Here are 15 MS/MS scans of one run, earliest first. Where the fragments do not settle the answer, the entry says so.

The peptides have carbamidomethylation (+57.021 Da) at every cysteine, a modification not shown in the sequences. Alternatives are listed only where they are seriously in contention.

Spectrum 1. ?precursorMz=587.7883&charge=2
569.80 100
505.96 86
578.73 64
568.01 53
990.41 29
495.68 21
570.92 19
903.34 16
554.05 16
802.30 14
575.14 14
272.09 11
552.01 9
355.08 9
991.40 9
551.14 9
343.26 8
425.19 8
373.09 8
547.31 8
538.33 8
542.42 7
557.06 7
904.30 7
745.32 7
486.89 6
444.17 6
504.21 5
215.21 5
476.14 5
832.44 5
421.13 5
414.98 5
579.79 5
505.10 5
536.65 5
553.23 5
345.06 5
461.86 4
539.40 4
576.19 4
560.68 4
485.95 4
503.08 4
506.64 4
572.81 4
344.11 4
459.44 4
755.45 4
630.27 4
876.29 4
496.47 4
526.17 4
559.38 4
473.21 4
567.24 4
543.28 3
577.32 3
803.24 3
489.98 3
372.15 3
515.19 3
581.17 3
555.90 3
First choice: AISTGDDATAPR
Confidence: secure, 99%
Other contenders: none close
Modifications: none | Calculated mass: 1173.5626 Da | Mass error: -0.5 ppm | Share of listed intensity explained: 30% | Cleavages seen: 7 of 11 | Order not fixed by the main ion series: A1-I2, S3-T4, A10-R12
Fragment annotation: 272.09 = y2 or b3; 343.26 = y3; 345.06 = a4; 355.08 = b4-H2O; 444.17 = y4; 495.68 = y10 2+; 515.19 = y5; 578.73 = p-H2O 2+; 630.27 = y6; 745.32 = y7; 802.30 = y8; 803.24 = y8 13C; 832.44 = b9; 903.34 = y9 or b10; 990.41 = y10; 991.40 = y10 13C

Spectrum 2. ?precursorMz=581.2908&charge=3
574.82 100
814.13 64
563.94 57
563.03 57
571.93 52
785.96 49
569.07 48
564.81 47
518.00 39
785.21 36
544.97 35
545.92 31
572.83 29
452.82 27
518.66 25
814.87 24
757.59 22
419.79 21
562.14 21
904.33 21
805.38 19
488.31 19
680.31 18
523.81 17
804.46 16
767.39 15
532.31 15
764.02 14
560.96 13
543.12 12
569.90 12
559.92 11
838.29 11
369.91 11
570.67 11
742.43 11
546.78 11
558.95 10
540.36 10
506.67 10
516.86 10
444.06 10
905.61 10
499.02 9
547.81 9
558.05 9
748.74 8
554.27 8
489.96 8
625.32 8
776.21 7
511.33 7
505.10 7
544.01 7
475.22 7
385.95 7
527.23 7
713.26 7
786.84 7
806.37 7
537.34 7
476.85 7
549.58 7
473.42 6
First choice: VEPEVAAAAPAEETTTR
Confidence: probable, 90%
Other contenders: none close
Modifications: none | Calculated mass: 1740.8530 Da | Mass error: -1.4 ppm | Share of listed intensity explained: 13% | Cleavages seen: 6 of 16 | Order not fixed by the main ion series: V1-E2, P3-V5, P10-R17
Fragment annotation: 419.79 = b9 2+; 452.82 = y8 2+; 488.31 = y9 2+; 523.81 = y10 2+; 554.27 = b5; 625.32 = b6; 757.59 = y15 2+; 767.39 = b8; 838.29 = b9; 904.33 = y8

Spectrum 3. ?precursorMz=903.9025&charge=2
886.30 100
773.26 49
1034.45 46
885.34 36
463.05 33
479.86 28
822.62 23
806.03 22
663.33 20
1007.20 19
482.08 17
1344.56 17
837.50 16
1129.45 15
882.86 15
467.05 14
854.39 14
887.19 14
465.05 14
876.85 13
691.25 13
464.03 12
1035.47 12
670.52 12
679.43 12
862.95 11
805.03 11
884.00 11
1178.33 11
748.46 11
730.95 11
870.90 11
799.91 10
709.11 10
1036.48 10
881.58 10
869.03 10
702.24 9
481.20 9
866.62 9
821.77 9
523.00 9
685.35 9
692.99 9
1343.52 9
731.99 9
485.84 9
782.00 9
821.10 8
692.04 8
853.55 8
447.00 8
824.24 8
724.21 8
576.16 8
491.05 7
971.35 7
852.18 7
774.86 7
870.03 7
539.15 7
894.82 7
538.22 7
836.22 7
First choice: DVSRDEAPTGTTIESGGD
Confidence: probable, 90%
Other contenders: none close
Modifications: none | Calculated mass: 1805.7915 Da | Mass error: -0.6 ppm | Share of listed intensity explained: 23% | Cleavages seen: 5 of 17 | Order not fixed by the main ion series: D1-E6, P8-T9, G10-T11, T12-I13, E14-D18
Fragment annotation: 447.00 = y5-NH3; 685.35 = b6-NH3; 702.24 = b6; 773.26 = b7; 836.22 = y9; 837.50 = b17 2+ or y17-H2O 2+; 852.18 = b8-H2O; 853.55 = b8-NH3; 894.82 = p-H2O 2+; 971.35 = b9; 1034.45 = y11; 1035.47 = y11 13C; 1129.45 = b11; 1343.52 = b13

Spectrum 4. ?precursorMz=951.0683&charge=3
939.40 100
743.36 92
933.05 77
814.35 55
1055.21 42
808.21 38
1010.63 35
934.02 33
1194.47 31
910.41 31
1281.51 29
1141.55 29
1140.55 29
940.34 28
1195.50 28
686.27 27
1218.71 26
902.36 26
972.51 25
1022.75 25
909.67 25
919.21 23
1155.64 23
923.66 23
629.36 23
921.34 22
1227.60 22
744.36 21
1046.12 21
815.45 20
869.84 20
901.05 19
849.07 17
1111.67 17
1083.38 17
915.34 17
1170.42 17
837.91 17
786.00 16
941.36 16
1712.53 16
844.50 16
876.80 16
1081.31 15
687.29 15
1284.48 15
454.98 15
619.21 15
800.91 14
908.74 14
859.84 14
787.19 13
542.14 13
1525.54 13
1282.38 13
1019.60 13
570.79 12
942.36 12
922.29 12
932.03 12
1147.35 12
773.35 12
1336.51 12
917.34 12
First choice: MYQGAGAEMPGGMDEDAPASAAGGSSGPGPK
Confidence: probable, 90%
Other contenders: none close
Modifications: none | Calculated mass: 2850.1895 Da | Mass error: -2.3 ppm | Share of listed intensity explained: 53% | Cleavages seen: 13 of 30 | Order not fixed by the main ion series: M1-E8, G11-M13, D14-E15, D16-A17, P18-A19, S20-A21, S26-G27, P28-K31
Fragment annotation: 542.14 = y6; 570.79 = y14 2+; 629.36 = y7; 686.27 = y8; 687.29 = y8 13C; 743.36 = y9; 744.36 = y9 13C; 786.00 = y18 2+; 808.21 = b8; 814.35 = y10; 815.45 = y10 13C; 908.74 = y21 2+; 921.34 = b9-H2O; 939.40 = b9; 972.51 = y12; 1010.63 = b21-H2O 2+; 1019.60 = b21 2+; 1022.75 = y23 2+; 1046.12 = b22-H2O 2+; 1055.21 = b22 2+; 1083.38 = b23 2+; 1140.55 = y14; 1155.64 = b25 2+; 1218.71 = b27-H2O 2+; 1227.60 = b27 2+; 1281.51 = b13; 1282.38 = b13 13C; 1525.54 = b15

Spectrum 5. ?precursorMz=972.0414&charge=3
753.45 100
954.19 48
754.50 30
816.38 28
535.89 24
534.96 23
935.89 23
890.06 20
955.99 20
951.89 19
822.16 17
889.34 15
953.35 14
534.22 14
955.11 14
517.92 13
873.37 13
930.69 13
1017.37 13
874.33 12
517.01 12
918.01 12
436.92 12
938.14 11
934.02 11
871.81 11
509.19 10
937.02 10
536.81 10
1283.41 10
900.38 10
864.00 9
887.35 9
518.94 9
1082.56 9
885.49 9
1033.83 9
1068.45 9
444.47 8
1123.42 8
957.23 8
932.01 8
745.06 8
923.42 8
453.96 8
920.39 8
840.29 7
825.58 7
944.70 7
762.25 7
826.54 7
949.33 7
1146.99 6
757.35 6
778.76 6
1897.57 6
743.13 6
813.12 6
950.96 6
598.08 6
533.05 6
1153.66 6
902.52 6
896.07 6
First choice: DQLNDDFCDCPDGTDEPGTSACPEAK
Confidence: probable, 90%
Other contenders: none close
Modifications: only the fixed ones | Calculated mass: 2913.1011 Da | Mass error: +0.4 ppm | Share of listed intensity explained: 22% | Cleavages seen: 8 of 25 | Order not fixed by the main ion series: D1-F7, P11-E16, G18-T19, S20-C22, P23-K26
Fragment annotation: 444.47 = y4; 509.19 = y10 2+; 762.25 = y7; 816.38 = y16 2+; 887.35 = y17-H2O 2+; 902.52 = y9-H2O; 920.39 = y9; 949.33 = b16 2+; 954.19 = y18 2+; 1017.37 = y10; 1033.83 = y19 2+; 1123.42 = b9; 1146.99 = b21-H2O 2+; 1283.41 = b10; 1897.57 = b16

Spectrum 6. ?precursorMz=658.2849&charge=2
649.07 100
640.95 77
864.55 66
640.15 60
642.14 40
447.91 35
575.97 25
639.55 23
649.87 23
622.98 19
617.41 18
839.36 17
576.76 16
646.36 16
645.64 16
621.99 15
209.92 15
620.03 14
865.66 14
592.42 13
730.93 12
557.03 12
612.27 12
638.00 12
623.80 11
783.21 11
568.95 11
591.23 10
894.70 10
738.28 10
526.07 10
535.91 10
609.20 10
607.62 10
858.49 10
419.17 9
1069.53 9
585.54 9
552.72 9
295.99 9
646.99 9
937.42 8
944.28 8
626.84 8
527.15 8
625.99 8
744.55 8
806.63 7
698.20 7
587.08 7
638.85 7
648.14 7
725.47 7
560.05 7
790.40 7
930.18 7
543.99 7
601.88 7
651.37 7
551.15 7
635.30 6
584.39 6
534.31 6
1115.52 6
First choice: MDTETFGDFPR
Confidence: secure, 99%
Other contenders: none close
Modifications: none | Calculated mass: 1314.5551 Da | Mass error: +0.1 ppm | Share of listed intensity explained: 18% | Cleavages seen: 6 of 10 | Order not fixed by the main ion series: M1-D2, T3-E4, F9-R11
Fragment annotation: 419.17 = y3; 534.31 = y4; 560.05 = b5-H2O; 591.23 = y5; 649.07 = p-H2O 2+; 725.47 = b6; 738.28 = y6; 839.36 = y7; 1069.53 = y9

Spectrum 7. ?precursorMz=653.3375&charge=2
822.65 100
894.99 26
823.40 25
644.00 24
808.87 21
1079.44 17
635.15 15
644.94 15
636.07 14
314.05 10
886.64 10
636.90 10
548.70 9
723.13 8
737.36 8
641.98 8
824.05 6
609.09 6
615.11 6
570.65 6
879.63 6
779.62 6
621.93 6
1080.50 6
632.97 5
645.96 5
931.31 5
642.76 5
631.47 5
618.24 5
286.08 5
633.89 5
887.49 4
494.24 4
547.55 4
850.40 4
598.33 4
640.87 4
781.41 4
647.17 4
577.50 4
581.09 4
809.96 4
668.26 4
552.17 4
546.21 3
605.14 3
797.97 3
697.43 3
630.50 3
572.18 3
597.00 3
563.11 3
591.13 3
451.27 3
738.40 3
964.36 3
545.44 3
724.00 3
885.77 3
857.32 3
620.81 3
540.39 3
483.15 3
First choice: LIDNLQDEFAK
Confidence: secure, 99%
Other contenders: none close
Modifications: none | Calculated mass: 1304.6612 Da | Mass error: -0.6 ppm | Share of listed intensity explained: 17% | Cleavages seen: 6 of 10 | Order not fixed by the main ion series: E8-K11
Fragment annotation: 314.05 = a3; 494.24 = y4; 552.17 = b5-NH3; 644.00 = p-H2O 2+; 697.43 = b6; 737.36 = y6; 738.40 = y6 13C; 850.40 = y7; 964.36 = y8; 1079.44 = y9; 1080.50 = y9 13C

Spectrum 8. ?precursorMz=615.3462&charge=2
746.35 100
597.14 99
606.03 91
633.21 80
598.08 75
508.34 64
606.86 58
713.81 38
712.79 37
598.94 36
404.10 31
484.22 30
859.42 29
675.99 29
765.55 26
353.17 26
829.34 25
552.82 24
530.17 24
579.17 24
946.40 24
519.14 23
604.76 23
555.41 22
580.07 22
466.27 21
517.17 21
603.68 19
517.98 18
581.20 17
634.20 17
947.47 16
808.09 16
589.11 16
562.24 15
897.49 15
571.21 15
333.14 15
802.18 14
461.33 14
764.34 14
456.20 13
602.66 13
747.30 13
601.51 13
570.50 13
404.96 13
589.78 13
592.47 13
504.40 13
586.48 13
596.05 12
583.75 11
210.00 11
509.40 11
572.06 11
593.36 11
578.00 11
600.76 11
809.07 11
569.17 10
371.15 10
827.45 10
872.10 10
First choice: LGLSLLNDASAR
Confidence: secure, 99%
Other contenders: none close
Modifications: none | Calculated mass: 1228.6776 Da | Mass error: +0.2 ppm | Share of listed intensity explained: 36% | Cleavages seen: 8 of 11 | Order not fixed by the main ion series: L1-G2, S10-R12
Fragment annotation: 333.14 = y3; 353.17 = b4-H2O; 371.15 = b4; 404.10 = y4; 456.20 = a5; 466.27 = b5-H2O; 484.22 = b5; 519.14 = y5; 530.17 = y10 2+; 606.03 = p-H2O 2+; 633.21 = y6; 634.20 = y6 13C; 746.35 = y7; 747.30 = y7 13C; 859.42 = y8; 897.49 = b9; 946.40 = y9; 947.47 = y9 13C

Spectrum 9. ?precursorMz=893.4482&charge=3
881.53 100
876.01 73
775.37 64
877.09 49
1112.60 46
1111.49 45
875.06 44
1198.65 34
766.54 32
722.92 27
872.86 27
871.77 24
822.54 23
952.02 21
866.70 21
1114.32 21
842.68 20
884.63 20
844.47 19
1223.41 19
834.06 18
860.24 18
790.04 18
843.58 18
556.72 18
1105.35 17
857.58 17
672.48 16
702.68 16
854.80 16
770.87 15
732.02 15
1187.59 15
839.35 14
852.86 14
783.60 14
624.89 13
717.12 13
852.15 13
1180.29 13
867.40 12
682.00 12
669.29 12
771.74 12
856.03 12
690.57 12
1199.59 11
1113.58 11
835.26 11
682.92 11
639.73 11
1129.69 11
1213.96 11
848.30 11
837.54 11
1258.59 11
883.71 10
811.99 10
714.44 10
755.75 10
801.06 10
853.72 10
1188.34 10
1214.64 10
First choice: TVNVHGDELIVTTTSPYEQAAFASK
Confidence: probable, 90%
Other contenders: none close
Modifications: none | Calculated mass: 2677.3235 Da | Mass error: -0.3 ppm | Share of listed intensity explained: 20% | Cleavages seen: 9 of 24 | Order not fixed by the main ion series: T1-L9, V11-T12, P16-A21, S24-K25
Fragment annotation: 639.73 = b12 2+; 690.57 = b13 2+; 775.37 = b15-H2O 2+; 801.06 = y15 2+; 857.58 = y16 2+; 1111.49 = y10; 1114.32 = b21 2+; 1187.59 = b22 2+; 1198.65 = y11; 1199.59 = y11 13C; 1223.41 = b23 2+

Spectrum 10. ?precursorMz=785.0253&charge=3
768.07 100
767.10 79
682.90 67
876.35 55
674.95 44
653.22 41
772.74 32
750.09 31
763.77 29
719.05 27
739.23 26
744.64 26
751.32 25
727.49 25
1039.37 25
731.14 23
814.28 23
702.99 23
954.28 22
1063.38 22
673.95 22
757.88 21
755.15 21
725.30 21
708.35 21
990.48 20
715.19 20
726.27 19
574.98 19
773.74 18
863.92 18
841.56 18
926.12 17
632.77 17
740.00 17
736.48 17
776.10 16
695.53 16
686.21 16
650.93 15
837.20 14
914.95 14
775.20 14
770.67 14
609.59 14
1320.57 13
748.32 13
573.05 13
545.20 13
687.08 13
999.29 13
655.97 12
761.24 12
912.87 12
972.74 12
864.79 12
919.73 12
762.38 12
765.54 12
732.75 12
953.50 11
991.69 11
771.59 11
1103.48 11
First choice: NLGAGDVNNYAQM[Oxidation]IDDAEGLEK
Confidence: probable, 90%
Other contenders: none close
Modifications: oxidation on M13 | Calculated mass: 2352.0540 Da | Mass error: +0.0 ppm | Share of listed intensity explained: 18% | Cleavages seen: 8 of 21 | Order not fixed by the main ion series: N1-L2, G3-V7, Y10-A11, Q12-M13, D16-L20, E21-K22
Fragment annotation: 545.20 = b11 2+; 632.77 = y11 2+; 682.90 = b13 2+; 750.09 = y13 2+; 761.24 = y7; 863.92 = y15 2+; 876.35 = y8; 1039.37 = b20 2+; 1063.38 = y20 2+

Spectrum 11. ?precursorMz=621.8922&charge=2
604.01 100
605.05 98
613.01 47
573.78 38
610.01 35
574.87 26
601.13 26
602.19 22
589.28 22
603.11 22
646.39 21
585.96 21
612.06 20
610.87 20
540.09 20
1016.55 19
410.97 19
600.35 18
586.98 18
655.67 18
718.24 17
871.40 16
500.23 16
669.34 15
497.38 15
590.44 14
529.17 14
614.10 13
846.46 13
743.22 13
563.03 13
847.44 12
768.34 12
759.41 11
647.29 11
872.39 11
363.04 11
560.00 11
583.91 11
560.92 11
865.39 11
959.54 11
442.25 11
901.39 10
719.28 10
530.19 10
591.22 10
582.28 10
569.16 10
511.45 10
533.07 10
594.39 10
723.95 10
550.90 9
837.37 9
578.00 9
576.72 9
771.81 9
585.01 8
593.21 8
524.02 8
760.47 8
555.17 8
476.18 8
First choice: LLGLSLGLLSTR
Confidence: uncertain, 60%
Other contenders: ILGLSLGLLSTR, outside chance, 30%
These differ only by I and L, which have the same mass.
Fragment annotation (best match): 363.04 = y3; 476.18 = y4; 589.28 = y5; 613.01 = p-H2O 2+; 646.39 = y6; 647.29 = y6 13C; 759.41 = y7; 846.46 = y8; 959.54 = y9; 1016.55 = y10

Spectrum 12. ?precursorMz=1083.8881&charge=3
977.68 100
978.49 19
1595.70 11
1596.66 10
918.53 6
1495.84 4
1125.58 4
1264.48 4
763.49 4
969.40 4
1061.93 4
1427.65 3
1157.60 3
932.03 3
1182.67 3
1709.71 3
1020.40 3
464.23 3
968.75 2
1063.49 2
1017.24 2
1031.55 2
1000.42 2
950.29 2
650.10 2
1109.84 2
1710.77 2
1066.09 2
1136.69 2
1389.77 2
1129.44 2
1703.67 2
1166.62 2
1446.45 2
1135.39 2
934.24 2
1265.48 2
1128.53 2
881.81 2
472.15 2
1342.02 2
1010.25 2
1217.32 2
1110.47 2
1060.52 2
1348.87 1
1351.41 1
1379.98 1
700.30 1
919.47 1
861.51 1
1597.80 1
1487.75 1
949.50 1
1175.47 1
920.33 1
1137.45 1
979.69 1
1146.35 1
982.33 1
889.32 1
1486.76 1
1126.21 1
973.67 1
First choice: GQDATGEEVIKPYTPTTLDSDLGNFQLVIK
Confidence: probable, 90%
Other contenders: none close
Modifications: none | Calculated mass: 3248.6453 Da | Mass error: -0.9 ppm | Share of listed intensity explained: 11% | Cleavages seen: 5 of 29 | Order not fixed by the main ion series: G1-I10, P12-D21, G23-V28, I29-K30
Fragment annotation: 918.53 = y8; 919.47 = y8 13C; 1000.42 = b10; 1031.55 = y9; 1061.93 = y19 2+; 1109.84 = b21 2+; 1125.58 = y20 2+; 1157.60 = b22-H2O 2+; 1495.84 = b28 2+

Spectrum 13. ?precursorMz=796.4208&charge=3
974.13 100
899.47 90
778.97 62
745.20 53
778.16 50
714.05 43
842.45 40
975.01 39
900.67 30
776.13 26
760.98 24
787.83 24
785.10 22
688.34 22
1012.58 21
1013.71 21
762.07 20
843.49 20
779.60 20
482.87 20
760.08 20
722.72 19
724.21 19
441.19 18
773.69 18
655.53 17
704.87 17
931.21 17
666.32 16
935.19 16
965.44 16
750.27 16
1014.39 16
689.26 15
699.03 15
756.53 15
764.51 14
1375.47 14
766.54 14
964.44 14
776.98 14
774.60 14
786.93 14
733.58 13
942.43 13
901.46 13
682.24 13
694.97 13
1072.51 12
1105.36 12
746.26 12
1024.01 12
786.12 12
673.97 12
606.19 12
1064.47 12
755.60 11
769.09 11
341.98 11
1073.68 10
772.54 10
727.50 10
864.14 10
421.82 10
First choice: EIVVPQFEDGNFIGPTVLADVK
Confidence: probable, 90%
Other contenders: none close
Modifications: none | Calculated mass: 2386.2420 Da | Mass error: -0.6 ppm | Share of listed intensity explained: 41% | Cleavages seen: 8 of 21 | Order not fixed by the main ion series: E1-V3, P5-Q6, D9-F12, P15-K22
Fragment annotation: 421.82 = y8 2+; 441.19 = b4; 666.32 = b6; 688.34 = b12 2+; 745.20 = b13 2+ or y7; 764.51 = b14-H2O 2+; 773.69 = b14 2+; 778.97 = y15-H2O 2+; 787.83 = y15 2+; 842.45 = y8; 843.49 = y8 13C; 899.47 = y9; 900.67 = y9 13C; 942.43 = b8; 974.13 = y18 2+; 1012.58 = y10; 1024.01 = y19 2+

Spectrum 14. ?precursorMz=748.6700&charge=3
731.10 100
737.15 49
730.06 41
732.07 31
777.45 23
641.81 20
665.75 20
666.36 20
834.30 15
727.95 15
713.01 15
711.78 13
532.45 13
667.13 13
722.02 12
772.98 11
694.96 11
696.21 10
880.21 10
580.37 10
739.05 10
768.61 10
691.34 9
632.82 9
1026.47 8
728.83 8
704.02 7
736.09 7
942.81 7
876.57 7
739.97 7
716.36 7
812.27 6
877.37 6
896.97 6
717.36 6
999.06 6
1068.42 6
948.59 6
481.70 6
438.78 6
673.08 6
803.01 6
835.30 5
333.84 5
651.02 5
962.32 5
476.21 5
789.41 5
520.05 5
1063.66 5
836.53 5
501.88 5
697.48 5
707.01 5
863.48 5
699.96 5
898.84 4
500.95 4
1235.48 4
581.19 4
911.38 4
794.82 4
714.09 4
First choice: TEIM[Oxidation]SIFDDLTQDDQDSVR
Confidence: probable, 90%
Other contenders: none close
Modifications: oxidation on M4 | Calculated mass: 2242.9900 Da | Mass error: -0.8 ppm | Share of listed intensity explained: 19% | Cleavages seen: 7 of 18 | Order not fixed by the main ion series: T1-I6, D13-Q15, D16-R19
Fragment annotation: 476.21 = y4; 532.45 = y9 2+; 632.82 = b11-H2O 2+; 641.81 = b11 2+; 691.34 = b6; 694.96 = y12-H2O 2+; 704.02 = y12 2+; 768.61 = y13-H2O 2+; 777.45 = y13 2+; 834.30 = y7; 835.30 = y7 13C; 962.32 = y8; 1068.42 = b9

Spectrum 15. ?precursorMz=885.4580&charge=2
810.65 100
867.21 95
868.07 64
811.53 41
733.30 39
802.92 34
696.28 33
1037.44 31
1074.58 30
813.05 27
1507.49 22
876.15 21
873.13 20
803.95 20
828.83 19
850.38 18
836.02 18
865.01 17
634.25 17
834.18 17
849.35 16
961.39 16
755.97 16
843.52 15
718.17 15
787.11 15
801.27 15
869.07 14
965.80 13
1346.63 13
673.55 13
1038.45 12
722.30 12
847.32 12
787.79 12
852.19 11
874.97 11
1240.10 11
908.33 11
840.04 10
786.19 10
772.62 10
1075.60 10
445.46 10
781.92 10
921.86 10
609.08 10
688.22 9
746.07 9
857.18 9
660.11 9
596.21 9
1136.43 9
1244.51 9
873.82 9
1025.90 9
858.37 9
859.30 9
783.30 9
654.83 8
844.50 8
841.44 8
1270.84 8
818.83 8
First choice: [Gln->pyro-Glu]-QAIQPLVEVLSTGM[Oxidation]ER
Confidence: probable, 90%
Other contenders: none close
Modifications: cyclisation to pyroglutamate on the N-terminus and oxidation on M14 | Calculated mass: 1768.9029 Da | Mass error: -0.8 ppm | Share of listed intensity explained: 20% | Cleavages seen: 7 of 15 | Order not fixed by the main ion series: Q1-Q4, P5-L6, T12-R16
Fragment annotation: 609.08 = y5; 634.25 = b6; 696.28 = y6; 733.30 = b7; 908.33 = y8; 961.39 = b9; 1037.44 = y9; 1038.45 = y9 13C; 1074.58 = b10; 1075.60 = b10 13C; 1136.43 = y10; 1346.63 = y12

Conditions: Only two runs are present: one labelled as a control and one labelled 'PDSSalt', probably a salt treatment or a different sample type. Digestion of the proteins employed trypsin. Fragmentation by CID. Fragment tolerance: 0.5 m/z.